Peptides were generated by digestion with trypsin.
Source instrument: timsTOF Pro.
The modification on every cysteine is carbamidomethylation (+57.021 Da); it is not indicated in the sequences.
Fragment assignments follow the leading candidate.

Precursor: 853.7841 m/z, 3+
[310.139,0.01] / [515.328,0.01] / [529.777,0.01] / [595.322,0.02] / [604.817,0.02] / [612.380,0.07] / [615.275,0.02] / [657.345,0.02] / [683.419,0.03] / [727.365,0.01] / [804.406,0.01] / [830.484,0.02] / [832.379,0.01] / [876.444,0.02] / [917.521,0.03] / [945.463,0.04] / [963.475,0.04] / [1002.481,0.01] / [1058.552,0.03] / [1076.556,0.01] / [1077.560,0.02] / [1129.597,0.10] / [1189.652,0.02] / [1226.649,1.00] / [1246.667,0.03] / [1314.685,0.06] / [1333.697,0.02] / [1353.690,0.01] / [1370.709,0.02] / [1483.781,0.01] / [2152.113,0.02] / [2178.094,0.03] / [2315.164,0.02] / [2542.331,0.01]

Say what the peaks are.
515.328,y4
612.380,y5
683.419,y6
830.484,y7
917.521,y8
1129.597,y10
1226.649,y11
657.345,y12 2+
1370.709,y13
1483.781,y14
876.444,b9
963.475,b10
1076.556,b11
1189.652,b12
1246.667,b13
1333.697,b14
604.817,y11-H2O 2+
2315.164,y23-H2O
945.463,b10-H2O
1058.552,b11-H2O
310.139,int PPD
615.275,int PPDSFA

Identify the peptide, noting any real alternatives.
LLSGFTADASLLGSPPDSFAPLVQR, probability 0.99

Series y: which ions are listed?
y4, y5, y6, y7, y8, y10, y11, y12, y13 and y14.

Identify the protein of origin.
Alpha-2-macroglobulin-P-like (LOC113048754, A0A6P6K2G3, Carassius auratus), residues 1338 to 1362.

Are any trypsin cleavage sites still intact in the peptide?
It has none.